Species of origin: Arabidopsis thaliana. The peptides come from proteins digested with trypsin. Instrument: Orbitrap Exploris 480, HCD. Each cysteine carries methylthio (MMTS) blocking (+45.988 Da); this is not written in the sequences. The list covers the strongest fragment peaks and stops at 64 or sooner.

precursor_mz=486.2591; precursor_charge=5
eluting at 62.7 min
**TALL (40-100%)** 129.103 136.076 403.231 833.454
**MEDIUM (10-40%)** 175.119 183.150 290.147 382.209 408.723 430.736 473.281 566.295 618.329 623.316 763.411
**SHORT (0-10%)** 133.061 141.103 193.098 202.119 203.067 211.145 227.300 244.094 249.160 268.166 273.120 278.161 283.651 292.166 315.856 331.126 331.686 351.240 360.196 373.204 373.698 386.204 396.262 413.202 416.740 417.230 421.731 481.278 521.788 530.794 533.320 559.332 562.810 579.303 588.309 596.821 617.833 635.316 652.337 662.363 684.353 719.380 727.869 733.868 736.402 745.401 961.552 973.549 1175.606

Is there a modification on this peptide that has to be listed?
No, none.

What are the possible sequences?
  KGPLHETPISDQYKPLGYLDR (0.99)

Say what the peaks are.
imm Y: 136.076
y1: 175.119
int(PL-CO): 183.150
y3++: 202.119
int(SD): 203.067
int(PL): 211.145
int(DQ): 244.094
int(GPL): 268.166
y2-NH3: 273.120
y4++: 283.651
y2: 290.147
int(YK): 292.166
int(SDQ): 331.126
b6++: 331.686
b7-H2O++: 373.204
b7-NH3++: 373.698
b7++: 382.209
y3-NH3: 386.204
b4: 396.262
y3: 403.231
int(PISD): 413.202
y7++: 417.230
b8-H2O++: 421.731
b8++: 430.736
y8++: 481.278
b10-H2O++: 521.788
b10++: 530.794
b5: 533.320
y9++: 562.810
y4: 566.295
b11-H2O++: 579.303
b11++: 588.309
y10-H2O++: 617.833
y10-NH3++: 618.329
y5: 623.316
b12++: 652.337
b6: 662.363
y11++: 684.353
y6-NH3: 719.380
y12++: 727.869
b13++: 733.868
y6: 736.402
b7-H2O: 745.401
b7: 763.411
y7: 833.454
y8: 961.552
b9: 973.549
b11: 1175.606

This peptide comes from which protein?
Acetyl-CoA carboxylase 1 (ACC1, Q38970), residues 1481 to 1501; it is shared, with other genes numbering 3.

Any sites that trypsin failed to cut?
After K1; 1 in total.

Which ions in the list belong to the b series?
b4, b5, b6, b7, b8, b9, b10, b11, b12 and b13.